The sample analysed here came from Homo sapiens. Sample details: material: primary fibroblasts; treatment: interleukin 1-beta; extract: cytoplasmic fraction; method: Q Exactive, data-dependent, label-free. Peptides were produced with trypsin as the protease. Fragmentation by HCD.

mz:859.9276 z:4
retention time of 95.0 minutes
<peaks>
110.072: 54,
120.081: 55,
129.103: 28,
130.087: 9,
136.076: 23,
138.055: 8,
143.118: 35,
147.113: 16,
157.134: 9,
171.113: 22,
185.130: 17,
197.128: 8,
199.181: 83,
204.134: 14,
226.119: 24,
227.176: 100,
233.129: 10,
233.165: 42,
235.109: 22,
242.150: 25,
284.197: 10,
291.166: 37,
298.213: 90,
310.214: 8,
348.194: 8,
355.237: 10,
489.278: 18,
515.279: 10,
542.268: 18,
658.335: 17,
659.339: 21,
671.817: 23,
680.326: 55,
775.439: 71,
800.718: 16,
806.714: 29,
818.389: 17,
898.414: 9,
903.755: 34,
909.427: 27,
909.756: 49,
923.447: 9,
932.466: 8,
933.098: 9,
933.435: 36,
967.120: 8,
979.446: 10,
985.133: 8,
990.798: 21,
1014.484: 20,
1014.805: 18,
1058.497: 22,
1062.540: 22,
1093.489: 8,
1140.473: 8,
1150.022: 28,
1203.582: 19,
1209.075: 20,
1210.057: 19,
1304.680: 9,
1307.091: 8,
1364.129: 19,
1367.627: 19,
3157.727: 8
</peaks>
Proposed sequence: LLAVAATAPPDAPNREEVFDERAANFENHSGK
Certainty: probable, 90%
Monoisotopic mass: 3435.6807 Da; Precursor error: +0.2 ppm; Backbone bonds with an ion: 11 of 31; Protein: Vinculin (VCL, P18206); Location: 608-639; Organism: Homo sapiens; Residues the ladder does not order: V4-T7, P9-D11, A12-D20, E21-N25, F26-E27, N28-H29
Peaks accounted for: Imm-H at 110.072; Imm-F at 120.081; y1-H2O at 129.103; y1-NH3 at 130.087; int AV-CO at 143.118; y1 at 147.113; int LA-CO at 157.134; int AV at 171.113; int LA at 185.130; a2 at 199.181; y2 at 204.134; b2 at 227.176; int AVA at 242.150; int LAV at 284.197; y3 at 291.166; b3 at 298.213; int LAVA at 355.237; y5 at 542.268; y12-NH3^2 at 671.817; y12^2 at 680.326; y7 at 818.389; y24^3 at 909.427; y24^3+i at 909.756; y25^3 at 933.098; y21^2 at 1209.075